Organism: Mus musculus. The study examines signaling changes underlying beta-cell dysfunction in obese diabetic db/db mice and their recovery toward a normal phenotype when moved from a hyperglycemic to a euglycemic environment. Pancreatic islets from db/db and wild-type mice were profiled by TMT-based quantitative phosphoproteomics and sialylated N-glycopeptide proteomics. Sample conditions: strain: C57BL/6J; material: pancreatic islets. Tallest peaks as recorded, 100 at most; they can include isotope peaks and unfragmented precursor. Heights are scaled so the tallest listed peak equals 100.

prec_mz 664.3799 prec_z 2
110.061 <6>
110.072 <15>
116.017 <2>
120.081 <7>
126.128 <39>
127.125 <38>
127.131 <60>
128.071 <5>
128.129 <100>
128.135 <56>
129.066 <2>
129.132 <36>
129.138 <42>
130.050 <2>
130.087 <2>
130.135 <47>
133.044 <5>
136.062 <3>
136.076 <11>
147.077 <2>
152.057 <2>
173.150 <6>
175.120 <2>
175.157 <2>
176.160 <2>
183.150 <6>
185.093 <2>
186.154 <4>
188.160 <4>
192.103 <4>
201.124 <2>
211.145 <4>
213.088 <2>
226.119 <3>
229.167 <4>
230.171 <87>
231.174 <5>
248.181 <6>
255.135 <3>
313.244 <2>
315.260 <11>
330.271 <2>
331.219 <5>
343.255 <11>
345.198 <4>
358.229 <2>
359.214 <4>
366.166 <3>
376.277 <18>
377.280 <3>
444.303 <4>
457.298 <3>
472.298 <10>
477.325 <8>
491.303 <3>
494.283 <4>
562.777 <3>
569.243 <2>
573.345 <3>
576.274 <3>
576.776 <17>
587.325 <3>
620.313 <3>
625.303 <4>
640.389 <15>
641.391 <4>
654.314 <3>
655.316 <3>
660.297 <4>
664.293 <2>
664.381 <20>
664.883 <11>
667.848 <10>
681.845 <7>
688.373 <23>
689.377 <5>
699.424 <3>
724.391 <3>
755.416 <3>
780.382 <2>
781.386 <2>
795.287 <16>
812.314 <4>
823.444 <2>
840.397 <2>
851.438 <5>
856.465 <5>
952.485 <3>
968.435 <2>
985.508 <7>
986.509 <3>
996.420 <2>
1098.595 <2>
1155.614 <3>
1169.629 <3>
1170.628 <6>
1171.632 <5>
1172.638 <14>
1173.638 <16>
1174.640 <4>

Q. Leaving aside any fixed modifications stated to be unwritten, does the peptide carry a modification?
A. Yes. Reportable: a TMT 6/10/11-plex tag on the N-terminus, deamidation on N4 and a TMT 6/10/11-plex tag on K7.

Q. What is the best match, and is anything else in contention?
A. {"[TMT6plex]-IETN[Deamidated]YTK[TMT6plex]": "99%"}

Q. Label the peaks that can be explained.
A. 126.128 reporter ion, 127.125 reporter ion, 127.131 reporter ion, 128.129 reporter ion, 128.135 reporter ion, 129.132 reporter ion, 129.138 reporter ion, 130.135 reporter ion, 136.076 imm. Y, 230.171 whole tag, 231.174 whole tag isotope, 315.260 a1+, 343.255 b1+, 376.277 y1+, 377.280 y1+ isotope, 444.303 a2+, 472.298 b2+, 477.325 y2+, 573.345 b3+, 640.389 y3+, 641.391 y3+ isotope, 664.381 parent++, 664.883 parent++ isotope, 688.373 b4+, 689.377 b4+ isotope, 755.416 y4+, 823.444 a5+, 851.438 b5+, 856.465 y5+, 952.485 b6+, 985.508 y6+, 986.509 y6+ isotope

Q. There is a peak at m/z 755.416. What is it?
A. m/z 755.416 represents y4+, namely the last 4 residues (NYTK), charge 1+.